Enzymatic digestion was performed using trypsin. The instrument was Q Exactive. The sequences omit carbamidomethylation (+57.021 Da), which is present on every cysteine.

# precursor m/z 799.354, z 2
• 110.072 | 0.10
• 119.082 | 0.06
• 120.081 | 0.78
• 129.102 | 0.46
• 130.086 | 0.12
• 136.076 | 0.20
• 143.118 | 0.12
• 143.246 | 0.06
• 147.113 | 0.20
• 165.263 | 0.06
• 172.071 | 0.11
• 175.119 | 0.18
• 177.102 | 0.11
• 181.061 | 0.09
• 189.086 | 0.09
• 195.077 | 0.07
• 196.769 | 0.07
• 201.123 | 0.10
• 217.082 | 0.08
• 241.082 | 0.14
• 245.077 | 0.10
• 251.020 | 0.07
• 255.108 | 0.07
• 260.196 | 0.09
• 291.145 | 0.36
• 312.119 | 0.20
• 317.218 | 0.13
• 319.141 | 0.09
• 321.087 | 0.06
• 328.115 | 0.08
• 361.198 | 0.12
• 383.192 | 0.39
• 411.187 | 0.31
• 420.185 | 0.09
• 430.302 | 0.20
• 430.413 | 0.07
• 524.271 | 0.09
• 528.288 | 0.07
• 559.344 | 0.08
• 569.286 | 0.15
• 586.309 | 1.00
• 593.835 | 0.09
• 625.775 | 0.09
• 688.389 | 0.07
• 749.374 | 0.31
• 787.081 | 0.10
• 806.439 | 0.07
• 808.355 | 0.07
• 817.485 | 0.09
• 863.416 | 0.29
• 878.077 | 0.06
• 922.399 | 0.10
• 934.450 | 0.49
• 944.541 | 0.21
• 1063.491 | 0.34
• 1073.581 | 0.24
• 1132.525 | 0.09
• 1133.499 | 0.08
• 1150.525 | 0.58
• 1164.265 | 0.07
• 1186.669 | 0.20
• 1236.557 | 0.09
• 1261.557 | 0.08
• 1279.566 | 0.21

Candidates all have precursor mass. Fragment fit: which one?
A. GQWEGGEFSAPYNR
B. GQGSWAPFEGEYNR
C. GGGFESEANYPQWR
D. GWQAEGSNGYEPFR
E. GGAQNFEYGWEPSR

C, sequence GGGFESEANYPQWR.

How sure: 99%
Peak assignments: Imm-F = 120.081; Imm-Y = 136.076; b3 = 172.071; y1 = 175.119; internal ES-CO = 189.086; internal ES = 217.082; a4 = 291.145; b4 = 319.141; y2 = 361.198; y4-NH3 = 569.286; y4 = 586.309; y5 = 749.374; y6 = 863.416; y7 = 934.450; y8 = 1063.491; y9-H2O = 1132.525; y9-NH3 = 1133.499; y9 = 1150.525; y10-H2O = 1261.557; y10 = 1279.566